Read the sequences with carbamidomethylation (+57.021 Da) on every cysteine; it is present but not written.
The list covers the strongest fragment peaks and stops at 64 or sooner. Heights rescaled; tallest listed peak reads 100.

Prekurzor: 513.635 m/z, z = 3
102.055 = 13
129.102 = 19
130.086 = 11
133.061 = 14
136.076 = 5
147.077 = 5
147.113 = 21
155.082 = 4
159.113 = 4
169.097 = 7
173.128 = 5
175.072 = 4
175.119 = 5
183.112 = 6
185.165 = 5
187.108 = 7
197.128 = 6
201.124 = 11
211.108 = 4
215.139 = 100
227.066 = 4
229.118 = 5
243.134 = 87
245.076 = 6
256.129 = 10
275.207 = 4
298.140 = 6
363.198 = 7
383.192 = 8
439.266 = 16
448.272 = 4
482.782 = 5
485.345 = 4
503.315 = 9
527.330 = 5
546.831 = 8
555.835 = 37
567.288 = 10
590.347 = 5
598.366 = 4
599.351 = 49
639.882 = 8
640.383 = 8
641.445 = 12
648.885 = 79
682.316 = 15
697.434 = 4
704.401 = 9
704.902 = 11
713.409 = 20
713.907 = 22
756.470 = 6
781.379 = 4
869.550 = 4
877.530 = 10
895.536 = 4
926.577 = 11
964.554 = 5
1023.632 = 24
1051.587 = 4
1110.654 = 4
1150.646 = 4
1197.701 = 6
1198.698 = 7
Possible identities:
#1 LEVSSPGLDRPLKK (0.99)
PTMs: none; Elemental formula: C68H119N19O21; Calculated mass: 1537.8828 Da; Matched intensity: 79%; Bond coverage: 12 of 13; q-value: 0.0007; Species: Burkholderia thailandensis
Assignments: 102.055 -> imm E, 129.102 -> y1-H2O, 130.086 -> y1-NH3, 147.077 -> int SS-CO, 147.113 -> y1, 155.082 -> int PG, 159.113 -> int VS-CO, 169.097 -> int VS-H2O, 175.072 -> int SS, 187.108 -> int VS, 201.124 -> int EV-CO, 211.108 -> int EV-H2O, 215.139 -> a2, 229.118 -> int EV, 243.134 -> b2, 275.207 -> y2, 383.192 -> int PGLD, 485.345 -> y4, 503.315 -> y9-H2O^2, 546.831 -> y10-H2O^2, 555.835 -> y10^2, 590.347 -> y11-H2O^2, 599.351 -> y11^2, 639.882 -> y12-H2O^2, 640.383 -> y12-H2O^2 M+1, 641.445 -> y5, 648.885 -> y12^2, 704.401 -> y13-H2O^2, 704.902 -> y13-H2O^2 M+1, 713.409 -> y13^2, 713.907 -> y13^2 M+1, 756.470 -> y6, 869.550 -> y7, 926.577 -> y8, 1023.632 -> y9, 1110.654 -> y10, 1197.701 -> y11, 1198.698 -> y11 M+1

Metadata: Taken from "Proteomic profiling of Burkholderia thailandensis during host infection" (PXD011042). The study's record names Homo sapiens and Burkholderia thailandensis. Recorded for this sample: extract: total lysate (input); fraction: gel band 9. Peptides were generated by digestion with trypsin. Mass spectrometer: Q Exactive.